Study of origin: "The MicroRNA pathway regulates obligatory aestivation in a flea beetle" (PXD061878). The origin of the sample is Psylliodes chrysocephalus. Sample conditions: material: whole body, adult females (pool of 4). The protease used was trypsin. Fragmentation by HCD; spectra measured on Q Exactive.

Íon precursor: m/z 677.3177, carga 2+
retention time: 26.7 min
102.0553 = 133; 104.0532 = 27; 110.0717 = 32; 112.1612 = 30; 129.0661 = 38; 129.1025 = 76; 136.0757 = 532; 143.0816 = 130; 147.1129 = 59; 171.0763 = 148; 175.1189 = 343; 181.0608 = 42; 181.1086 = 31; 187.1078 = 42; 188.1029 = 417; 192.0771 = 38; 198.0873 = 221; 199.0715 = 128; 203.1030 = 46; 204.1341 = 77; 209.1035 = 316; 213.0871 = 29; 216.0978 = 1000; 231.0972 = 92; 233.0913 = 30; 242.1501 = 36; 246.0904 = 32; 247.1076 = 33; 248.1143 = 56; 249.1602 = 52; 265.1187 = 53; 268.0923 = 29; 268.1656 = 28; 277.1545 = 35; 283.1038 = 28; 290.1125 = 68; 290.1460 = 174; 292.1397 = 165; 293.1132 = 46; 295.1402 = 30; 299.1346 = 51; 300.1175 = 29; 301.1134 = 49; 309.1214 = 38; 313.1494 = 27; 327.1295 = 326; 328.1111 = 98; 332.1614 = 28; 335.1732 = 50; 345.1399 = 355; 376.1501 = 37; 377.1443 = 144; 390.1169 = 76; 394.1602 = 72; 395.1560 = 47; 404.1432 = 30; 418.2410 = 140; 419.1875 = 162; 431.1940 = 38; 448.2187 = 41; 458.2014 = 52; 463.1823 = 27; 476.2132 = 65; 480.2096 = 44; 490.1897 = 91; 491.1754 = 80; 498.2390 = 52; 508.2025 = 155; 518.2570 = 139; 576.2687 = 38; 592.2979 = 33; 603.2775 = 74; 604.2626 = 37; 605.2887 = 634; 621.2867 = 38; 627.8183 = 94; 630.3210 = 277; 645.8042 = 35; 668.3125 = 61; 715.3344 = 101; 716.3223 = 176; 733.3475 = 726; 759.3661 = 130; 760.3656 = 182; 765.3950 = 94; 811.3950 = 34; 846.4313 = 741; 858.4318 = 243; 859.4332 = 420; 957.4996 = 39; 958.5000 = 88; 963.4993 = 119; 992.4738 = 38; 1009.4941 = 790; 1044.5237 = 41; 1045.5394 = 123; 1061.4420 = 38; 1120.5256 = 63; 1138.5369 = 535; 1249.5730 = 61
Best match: NTEYLQSVEDR
Conf.: secure, 99%
Error: +0.0 ppm; Bonds covered: 9 of 10; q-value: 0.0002; Protein match: Succinate dehydrogenase [ubiquinone] iron-sulfur subunit, mitochondrial (PSYICH_LOCUS3738, A0A9P0CM05); Residues: 168-178; Order not shown by the fragments: N1-T2
Labelled peaks:
102.0553	imm. E
136.0757	imm. Y
175.1189	y1
187.1078	internal-SV
188.1029	a2
198.0873	b2-H2O
199.0715	b2-NH3
203.1030	internal-TE-CO
213.0871	internal-TE-H2O
216.0978	b2
231.0972	internal-TE
242.1501	internal-LQ
249.1602	internal-YL-CO
265.1187	internal-EY-CO
277.1545	internal-YL
290.1460	y2
293.1132	internal-EY
327.1295	b3-H2O
328.1111	b3-NH3
345.1399	b3
376.1501	internal-TEY-H2O
394.1602	internal-TEY
419.1875	y3
480.2096	a4
490.1897	b4-H2O
491.1754	b4-NH3
508.2025	b4
518.2570	y4
603.2775	b5-H2O
604.2626	b5-NH3
605.2887	y5
621.2867	b5
668.3125	p-H2O++
715.3344	y6-H2O
716.3223	y6-NH3
733.3475	y6
846.4313	y7
992.4738	y8-NH3
1009.4941	y8
1120.5256	y9-H2O
1138.5369	y9